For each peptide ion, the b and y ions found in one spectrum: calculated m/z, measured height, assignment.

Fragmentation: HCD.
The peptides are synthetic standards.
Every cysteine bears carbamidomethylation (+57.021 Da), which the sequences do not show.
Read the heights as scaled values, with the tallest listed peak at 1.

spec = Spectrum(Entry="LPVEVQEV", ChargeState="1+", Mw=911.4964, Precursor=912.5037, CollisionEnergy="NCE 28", mz_array=[439.26, 538.32, 795.42, 666.38, 799.42, 211.14, 310.21, 375.19, 118.09], intensity_array=[1.000, 0.900, 0.870, 0.580, 0.220, 0.180, 0.150, 0.150, 0.090], annotation=["b4", "b5", "b7", "b6", "y7", "b2", "b3", "y3", "y1"])

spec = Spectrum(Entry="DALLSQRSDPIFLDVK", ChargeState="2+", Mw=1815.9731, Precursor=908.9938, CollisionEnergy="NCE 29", mz_array=[986.49, 246.18, 1571.81, 831.50, 1196.63, 147.11, 300.16, 1343.70, 621.36, 851.48, 361.21, 542.28, 474.29, 1456.78, 672.35, 871.46, 1670.87, 187.07, 598.82, 413.24, 784.43, 786.41, 1083.54, 1033.56, 728.89, 759.42], intensity_array=[1.000, 0.760, 0.610, 0.500, 0.440, 0.360, 0.260, 0.250, 0.240, 0.240, 0.220, 0.180, 0.160, 0.150, 0.130, 0.110, 0.110, 0.100, 0.080, 0.070, 0.050, 0.050, 0.050, 0.040, 0.030, 0.030], annotation=["b9", "y2", "b14", "y7", "b11", "y1", "b3", "b12", "y5", "y15²⁺", "y3", "b10²⁺", "y4", "b13", "b12²⁺", "b8", "b15", "b2", "b11²⁺", "b4", "b7", "b14²⁺", "b10", "y9", "b13²⁺", "y13²⁺"])

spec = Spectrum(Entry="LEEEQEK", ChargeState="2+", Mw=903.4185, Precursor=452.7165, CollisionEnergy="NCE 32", mz_array=[791.34, 662.30, 243.13, 533.26, 147.11, 404.21, 276.16], intensity_array=[1.000, 0.950, 0.430, 0.330, 0.190, 0.170, 0.150], annotation=["y6", "y5", "b2", "y4", "y1", "y3", "y2"])

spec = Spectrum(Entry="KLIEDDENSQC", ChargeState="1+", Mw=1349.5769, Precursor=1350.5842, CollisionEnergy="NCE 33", mz_array=[714.37, 599.34, 843.41, 957.45, 1044.48, 1172.54, 355.27, 484.31, 307.11, 394.14, 179.05, 242.19, 508.18, 1109.41, 996.32], intensity_array=[1.000, 0.790, 0.600, 0.600, 0.450, 0.410, 0.400, 0.380, 0.200, 0.160, 0.120, 0.120, 0.100, 0.070, 0.050], annotation=["b6", "b5", "b7", "b8", "b9", "b10", "b3", "b4", "y2", "y3", "y1", "b2", "y4", "y9", "y8"])

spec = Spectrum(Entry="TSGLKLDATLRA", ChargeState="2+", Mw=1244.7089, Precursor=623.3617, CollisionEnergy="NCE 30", mz_array=[759.44, 646.35, 887.53, 529.32, 531.32, 444.27, 572.84, 246.11, 359.19, 578.84, 600.37, 715.40, 1057.64, 189.09], intensity_array=[1.000, 0.667, 0.583, 0.500, 0.417, 0.333, 0.333, 0.250, 0.250, 0.167, 0.167, 0.167, 0.167, 0.083], annotation=["y7", "y6", "y8", "y10²⁺", "y5", "y8²⁺", "y11²⁺", "b3", "b4", "b11²⁺", "b6", "b7", "y10", "b2"])

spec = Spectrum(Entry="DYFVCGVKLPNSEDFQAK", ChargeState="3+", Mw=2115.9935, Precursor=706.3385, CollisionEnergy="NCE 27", mz_array=[796.89, 846.42, 279.10, 426.17, 919.96, 1035.47, 716.88, 518.24, 638.83, 525.23, 1148.56, 824.38, 608.30, 1082.53, 247.14, 493.28, 574.78, 688.36, 841.35, 938.42, 147.11, 218.15, 346.21, 685.27, 737.35, 1276.65], intensity_array=[1.000, 0.510, 0.370, 0.330, 0.310, 0.300, 0.220, 0.140, 0.100, 0.080, 0.070, 0.060, 0.050, 0.050, 0.040, 0.040, 0.030, 0.030, 0.030, 0.030, 0.020, 0.020, 0.020, 0.020, 0.020, 0.020], annotation=["y14²⁺", "y15²⁺", "b2", "b3", "y16²⁺", "y9", "y13²⁺", "y9²⁺", "y11²⁺", "b4", "y10", "y7", "y5", "b9", "y4²⁺", "y4", "y10²⁺", "y12²⁺", "b7", "y8", "y1", "y2", "y3", "b5", "y6", "y11"])

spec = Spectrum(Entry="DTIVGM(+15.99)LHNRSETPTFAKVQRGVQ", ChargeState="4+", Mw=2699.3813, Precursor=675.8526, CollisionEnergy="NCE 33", mz_array=[758.06, 791.08, 686.39, 217.08, 147.08, 814.49, 587.33, 885.53, 615.85, 330.17, 407.75, 652.35, 828.78, 1032.59, 516.80, 978.01, 443.27, 666.38, 909.48, 606.66, 1230.70, 459.27, 690.04, 739.05, 1034.56, 577.29, 685.33, 746.38, 429.23, 774.41, 852.46, 1133.64, 834.90, 1136.58, 246.14, 567.32, 705.36, 730.90, 735.85], intensity_array=[1.000, 0.919, 0.905, 0.689, 0.595, 0.500, 0.459, 0.406, 0.378, 0.338, 0.230, 0.216, 0.203, 0.189, 0.149, 0.149, 0.135, 0.122, 0.108, 0.095, 0.095, 0.081, 0.081, 0.081, 0.081, 0.068, 0.068, 0.068, 0.054, 0.054, 0.054, 0.054, 0.041, 0.041, 0.027, 0.027, 0.027, 0.027, 0.027], annotation=["y20³⁺", "y21³⁺", "y6", "b2", "y1", "y7", "y5", "y8", "y11²⁺", "b3", "y7²⁺", "y17³⁺", "y22³⁺", "y9", "y9²⁺", "y17²⁺", "y8²⁺", "y12²⁺", "y16²⁺", "y16³⁺", "y11", "y4", "y18³⁺", "y19³⁺", "y18²⁺", "b10²⁺", "b12²⁺", "b7", "b4", "y14²⁺", "y15²⁺", "y10", "b15²⁺", "y20²⁺", "y2", "y10²⁺", "b19³⁺", "y13²⁺", "b13²⁺"])